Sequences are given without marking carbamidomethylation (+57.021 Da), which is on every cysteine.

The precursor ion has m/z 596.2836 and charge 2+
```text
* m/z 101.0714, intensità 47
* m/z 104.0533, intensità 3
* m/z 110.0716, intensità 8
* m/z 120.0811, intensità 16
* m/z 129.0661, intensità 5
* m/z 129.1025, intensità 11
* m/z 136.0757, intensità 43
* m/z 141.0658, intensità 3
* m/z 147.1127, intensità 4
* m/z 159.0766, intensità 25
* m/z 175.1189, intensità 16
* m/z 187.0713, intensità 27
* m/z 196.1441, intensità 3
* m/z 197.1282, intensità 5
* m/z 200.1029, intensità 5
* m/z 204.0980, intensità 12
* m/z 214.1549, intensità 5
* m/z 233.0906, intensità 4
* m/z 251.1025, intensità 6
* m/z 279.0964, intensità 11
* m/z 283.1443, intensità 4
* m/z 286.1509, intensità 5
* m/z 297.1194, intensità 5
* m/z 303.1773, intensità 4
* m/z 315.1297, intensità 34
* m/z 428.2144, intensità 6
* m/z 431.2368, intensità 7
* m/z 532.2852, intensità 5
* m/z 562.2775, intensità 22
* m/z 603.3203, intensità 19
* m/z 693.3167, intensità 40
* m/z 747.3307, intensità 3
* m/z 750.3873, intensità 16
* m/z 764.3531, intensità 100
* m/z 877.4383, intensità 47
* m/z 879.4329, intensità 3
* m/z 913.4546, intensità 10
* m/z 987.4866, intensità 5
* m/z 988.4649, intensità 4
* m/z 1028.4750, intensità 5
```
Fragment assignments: y1 +R at 175.12; y2 +Q at 303.18; y3 +Q at 431.24; y4 +M at 562.28; y5 +M at 693.32; y6 +A at 764.35; y7 +I at 877.44; b2 +DA at 187.07; b3 +Q at 315.13; b4 +I at 428.21; y2-NH3 at 286.15; y6-NH3 at 747.33; y8-NH3 at 988.46; b3-H2O at 297.12; a2 at 159.08; int(AQ) at 200.10; imm(Q) at 101.07; imm(M) at 104.05
Potential peptides:
#1 DAQIAMMQQR (99%)
Modifications: none; Calculated mass: 1190.5536 Da; Precursor error: -0.8 ppm; Explained intensity: 66%; From protein: Nuclear mitotic apparatus protein 1 (NUMA1, Q14980); Protein's organism: Homo sapiens; Order not shown by the fragments: D1-A2

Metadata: The sample derives from Homo sapiens. Affinity-based chemoproteomics was used to find protein targets of the G9a/GLP inhibitor UNC0638 and its inactive control UNC0737. A biotinylated UNC0638 analogue on streptavidin beads enriched binders from MCF7 or PBMC lysates pre-incubated with DMSO, UNC0638 or UNC0737 as competitors. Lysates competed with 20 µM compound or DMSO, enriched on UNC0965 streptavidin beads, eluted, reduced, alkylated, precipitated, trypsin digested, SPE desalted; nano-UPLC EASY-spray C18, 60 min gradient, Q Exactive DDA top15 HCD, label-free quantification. The sample: strain: MCF7; material: whole cell lysate; extract: affinity pull-down on immobilised UNC0965 (biotinylated UNC0638). Enzyme used for proteolysis: trypsin. MS used: Q Exactive. Processing: isotope clusters collapsed and converted to charge 1; other peaks left as measured.